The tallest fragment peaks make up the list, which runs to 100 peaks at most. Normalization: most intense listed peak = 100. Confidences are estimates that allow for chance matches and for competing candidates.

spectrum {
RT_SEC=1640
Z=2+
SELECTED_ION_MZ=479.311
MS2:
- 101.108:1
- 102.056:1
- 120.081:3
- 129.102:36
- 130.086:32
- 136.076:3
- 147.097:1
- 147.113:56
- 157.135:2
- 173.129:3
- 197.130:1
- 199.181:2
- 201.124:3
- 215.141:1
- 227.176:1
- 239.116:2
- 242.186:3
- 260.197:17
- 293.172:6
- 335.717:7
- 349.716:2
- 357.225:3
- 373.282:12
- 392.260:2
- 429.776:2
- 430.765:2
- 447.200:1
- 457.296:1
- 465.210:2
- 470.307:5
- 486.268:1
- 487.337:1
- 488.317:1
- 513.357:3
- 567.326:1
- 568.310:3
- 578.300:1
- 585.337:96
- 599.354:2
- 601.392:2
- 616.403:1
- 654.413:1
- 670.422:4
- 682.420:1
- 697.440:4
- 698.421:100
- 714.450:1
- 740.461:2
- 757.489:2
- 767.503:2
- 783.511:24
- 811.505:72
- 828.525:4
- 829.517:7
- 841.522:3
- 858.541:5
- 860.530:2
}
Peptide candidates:
#1 VTRLDILK (prob. 0.99)
Mods: none
Theoretical neutral mass: 956.6019 Da
Cleavages seen: 7 of 7
Taxon: Methanococcus maripaludis
Precursor neutral mass: 956.607 Da
Peptide ends: one end was not made by the enzyme
Order taken from the database: none
Fragment ions: y1 147.113; y2 260.197; y3 373.282; y5 601.392; y6 757.489; y7 858.541; y7^2 429.776; b2 201.124; b3 357.225; b4 470.307; b5 585.337; b5^2 293.172; b6 698.421; b6^2 349.716; b7 811.505; y1-H2O 129.102; y1-NH3 130.086; y2-H2O 242.186; y6-NH3 740.461; y7-NH3 841.522; b5-H2O 567.326; b5-NH3 568.310; a2 173.129; a6 670.422; a7 783.511; IL-CO internal 199.181; IL internal 227.176; TRLD internal 486.268; imm(K) 101.108

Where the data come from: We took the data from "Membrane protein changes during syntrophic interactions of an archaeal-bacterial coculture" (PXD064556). The study covers Nitratidesulfovibrio vulgaris str. Hildenborough and Methanococcus maripaludis S2. The proteins underwent trypsin digestion. Precursors were fragmented using HCD; instrument: Orbitrap Exploris 480.